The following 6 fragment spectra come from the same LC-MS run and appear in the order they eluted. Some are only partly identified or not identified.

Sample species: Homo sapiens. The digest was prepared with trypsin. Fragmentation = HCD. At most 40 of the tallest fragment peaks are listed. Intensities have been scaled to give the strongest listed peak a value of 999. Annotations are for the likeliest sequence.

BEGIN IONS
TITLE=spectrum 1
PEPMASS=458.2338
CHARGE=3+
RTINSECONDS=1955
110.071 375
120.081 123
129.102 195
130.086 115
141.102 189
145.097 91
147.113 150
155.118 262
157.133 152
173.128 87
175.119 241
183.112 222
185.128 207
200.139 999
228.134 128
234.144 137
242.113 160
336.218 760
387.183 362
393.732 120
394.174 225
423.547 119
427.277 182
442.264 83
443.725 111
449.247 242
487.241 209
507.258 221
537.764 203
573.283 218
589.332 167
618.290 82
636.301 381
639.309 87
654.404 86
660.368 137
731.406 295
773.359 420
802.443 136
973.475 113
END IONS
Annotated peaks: 147.113 y1 +K | 234.144 y2 +S | 394.174 y3 +C[Carbamidomethyl] | 507.258 y4 +I | 636.301 y5 +E | 773.359 y6 +H | 387.183 y6^2 | 443.725 y7^2 +L | 973.475 y8 +S | 487.241 y8^2 | 537.764 y9^2 +T | 573.283 y10^2 +A | 228.134 b2 +[Carbamyl]-AI | 129.102 y1-H2O | 130.086 y1-NH3 | 618.290 y5-H2O | 200.139 a2 | 157.133 IA-CO internal | 185.128 IA internal | 110.071 imm. H
Leading candidate: [Carbamyl]-AIATSLHEIC[Carbamidomethyl]SK
Posterior probability: 0.45
Measured neutral mass: 1371.680 Da

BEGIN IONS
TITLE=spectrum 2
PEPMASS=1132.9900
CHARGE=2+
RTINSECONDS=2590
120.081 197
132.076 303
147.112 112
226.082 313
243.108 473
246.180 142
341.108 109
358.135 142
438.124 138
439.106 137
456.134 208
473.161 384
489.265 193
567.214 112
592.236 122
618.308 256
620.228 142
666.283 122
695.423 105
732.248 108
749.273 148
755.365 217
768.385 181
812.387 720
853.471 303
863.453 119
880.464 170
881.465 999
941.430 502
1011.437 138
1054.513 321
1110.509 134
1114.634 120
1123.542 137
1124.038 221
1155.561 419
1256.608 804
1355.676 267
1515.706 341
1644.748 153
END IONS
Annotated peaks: 147.112 y1 +K | 246.180 y2 +V | 489.265 y4 +NE | 618.308 y5 +E | 755.365 y6 +H | 812.387 y7 +G | 941.430 y8 +E | 1054.513 y9 +L | 1155.561 y10 +T | 1256.608 y11 +T | 1355.676 y12 +V | 1515.706 y13 +C[Carbamidomethyl] | 1644.748 y14 +E | 1011.437 y17^2 +DDF | 243.108 b2 +NQ | 358.135 b3 +D | 473.161 b4 +D | 620.228 b5 +F | 749.273 b6 +E | 226.082 b2-NH3 | 341.108 b3-NH3 | 456.134 b4-NH3 | 732.248 b6-NH3 | 592.236 a5 | 120.081 imm. F
Leading candidate: NQDDFEC[Carbamidomethyl]VTTLEGHENEVK with an M+1 precursor
Posterior probability: 0.90
Molecular formula: C93H142N26O38S
Protein match: Probable cytosolic iron-sulfur protein assembly protein CIAO1 (CIAO1, O76071)
Protein positions: 91-109
Measured neutral mass: 2263.965 Da (M+1 peak)
Order taken from the database: N1-Q2, N16-E17

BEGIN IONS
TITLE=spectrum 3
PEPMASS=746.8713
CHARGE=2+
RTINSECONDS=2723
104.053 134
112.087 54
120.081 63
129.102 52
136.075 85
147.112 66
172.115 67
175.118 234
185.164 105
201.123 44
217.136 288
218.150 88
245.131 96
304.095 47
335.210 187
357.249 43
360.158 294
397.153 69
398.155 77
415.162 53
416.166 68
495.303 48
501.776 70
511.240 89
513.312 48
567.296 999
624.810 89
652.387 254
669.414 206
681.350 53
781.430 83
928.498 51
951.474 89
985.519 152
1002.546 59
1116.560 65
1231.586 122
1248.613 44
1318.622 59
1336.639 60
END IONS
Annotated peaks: 175.118 y1 +R | 669.414 y5 | 1002.546 y8 +GFE | 501.776 y8^2 | 567.296 y9^2 +M | 1248.613 y10 +D | 624.810 y10^2 | 681.350 y11^2 +L | 245.131 b2 +ML | 360.158 b3 +D | 1318.622 b11 | 652.387 y5-NH3 | 781.430 y6-NH3 | 928.498 y7-NH3 | 985.519 y8-NH3 | 1116.560 y9-NH3 | 1231.586 y10-NH3 | 217.136 a2 | 304.095 DMG internal | 495.303 PQIR internal | 104.053 imm. M | 112.087 imm. R-NH3 | 120.081 imm. F
Leading candidate: MLDMGFEPQIRR
Posterior probability: 0.99
Molecular formula: C64H105N19O18S2
Measured neutral mass: 1491.728 Da
Order taken from the database: G5-E7, P8-R11

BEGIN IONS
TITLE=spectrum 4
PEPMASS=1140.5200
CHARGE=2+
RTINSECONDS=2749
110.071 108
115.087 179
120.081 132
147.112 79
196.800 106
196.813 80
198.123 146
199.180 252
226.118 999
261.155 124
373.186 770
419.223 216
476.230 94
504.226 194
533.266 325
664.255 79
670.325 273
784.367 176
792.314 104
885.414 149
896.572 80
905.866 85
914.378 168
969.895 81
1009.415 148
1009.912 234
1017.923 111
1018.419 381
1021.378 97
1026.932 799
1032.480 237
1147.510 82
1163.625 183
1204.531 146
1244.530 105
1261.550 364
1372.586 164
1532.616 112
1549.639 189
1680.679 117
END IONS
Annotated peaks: 147.112 y1 +K | 261.155 y3 +GG | 419.223 y5 +GT | 533.266 y6 +N | 670.325 y7 +H | 784.367 y8 +N | 885.414 y9 +T | 1032.480 y10 +F | 1147.510 y11 +D | 1204.531 y12 +G | 1261.550 y13 +G | 1549.639 y15 +C[Carbamidomethyl]Q | 1680.679 y16 +M | 914.378 y17^2 +F | 1026.932 y19^2 +PQ | 1244.530 y13-NH3 | 1372.586 y14-NH3 | 1532.616 y15-NH3 | 905.866 y17-NH3^2 | 969.895 y18-NH3^2 | 1017.923 y19-H2O^2 | 1018.419 y19-NH3^2 | 199.180 a2 | 198.123 PQ-CO internal | 226.118 PQ internal | 373.186 PQF internal | 504.226 PQFM internal | 664.255 PQFMC[Carbamidomethyl] internal | 792.314 PQFMC[Carbamidomethyl]Q internal | 110.071 imm. H | 120.081 imm. F
Leading candidate: IIPQFMC[Carbamidomethyl]QGGDFTNHNGTGGK with an M+1 precursor
Posterior probability: 0.90
Molecular formula: C97H147N29O31S2
Protein match: Peptidyl-prolyl cis-trans isomerase E (PPIE, Q9UNP9)
Protein positions: 192-212
Measured neutral mass: 2279.025 Da (M+1 peak)
Order taken from the database: P3-Q4, C7-Q8, G17-T18

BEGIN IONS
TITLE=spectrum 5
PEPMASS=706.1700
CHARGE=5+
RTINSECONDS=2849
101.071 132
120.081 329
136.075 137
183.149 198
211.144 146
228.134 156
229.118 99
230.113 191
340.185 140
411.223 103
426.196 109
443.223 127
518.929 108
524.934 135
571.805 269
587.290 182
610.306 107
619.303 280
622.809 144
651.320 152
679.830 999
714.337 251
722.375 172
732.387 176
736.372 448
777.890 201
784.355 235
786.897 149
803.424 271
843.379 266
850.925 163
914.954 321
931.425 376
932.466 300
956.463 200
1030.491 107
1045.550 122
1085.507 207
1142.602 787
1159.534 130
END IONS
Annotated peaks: 619.303 y5 | 732.387 y6 +I | 803.424 y7 +A | 932.466 y8 +E | 1045.550 y9 +L | 1142.602 y10 +P | 571.805 y10^2 | 587.290 b10^2 | 622.809 b11^2 +A | 651.320 b12^2 +G | 679.830 b13^2 +G | 736.372 b14^2 +I | 786.897 b15^2 +T | 524.934 b15^3 | 850.925 b16^2 +Q | 914.954 b17^2 +Q | 610.306 b17^3 | 777.890 b15-H2O^2 | 183.149 PL-CO internal | 211.144 PL internal | 228.134 VQ internal | 230.113 TQ internal | 340.185 PLE internal | 411.223 PLEA internal | 101.071 imm. Q
Leading candidate: LRHTHVQDGEAGGITQQIGATNVPLEAINEQTK with an M+1 precursor
Posterior probability: 0.90
Molecular formula: C149H245N47O52
Protein match: Eukaryotic translation initiation factor 5B (EIF5B, O60841)
Protein positions: 651-683
Measured neutral mass: 3525.814 Da (M+1 peak)
Order taken from the database: L1-E10, I18-V23, N29-K33

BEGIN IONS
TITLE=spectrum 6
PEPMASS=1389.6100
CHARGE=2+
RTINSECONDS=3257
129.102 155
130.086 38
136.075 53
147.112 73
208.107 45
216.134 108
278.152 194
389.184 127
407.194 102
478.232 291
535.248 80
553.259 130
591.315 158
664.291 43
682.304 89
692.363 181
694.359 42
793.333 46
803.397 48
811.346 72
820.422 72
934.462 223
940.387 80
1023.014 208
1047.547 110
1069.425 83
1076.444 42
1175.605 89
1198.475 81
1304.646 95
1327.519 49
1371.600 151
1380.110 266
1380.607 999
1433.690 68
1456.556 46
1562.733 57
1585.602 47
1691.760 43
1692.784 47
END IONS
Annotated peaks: 147.112 y1 +K | 278.152 y2 +M | 407.194 y3 +E | 478.232 y4 +A | 591.315 y5 +L | 692.363 y6 +T | 820.422 y7 +Q | 934.462 y8 +N | 1047.547 y9 +L | 1175.605 y10 +Q | 1304.646 y11 +E | 1433.690 y12 +E | 1562.733 y13 +E | 1691.760 y14 +E | 129.102 y1-H2O | 130.086 y1-NH3 | 389.184 y3-H2O | 803.397 y7-NH3 | 553.259 b5-H2O | 682.304 b6-H2O | 811.346 b7-H2O | 940.387 b8-H2O | 1069.425 b9-H2O | 1198.475 b10-H2O | 1327.519 b11-H2O | 1456.556 b12-H2O | 1585.602 b13-H2O | 1380.607 precursor-H2O^2 | 216.134 SK internal
Leading candidate: Q[Deamidated]PSKEEEEEEEEEQLNQTLAEMK
Posterior probability: 0.95
Molecular formula: C113H180N28O51S
Protein match: pre-rRNA 2'-O-ribose RNA methyltransferase FTSJ3 (FTSJ3, Q8IY81)
Protein positions: 354-376
Measured neutral mass: 2777.205 Da
Order taken from the database: Q1-E9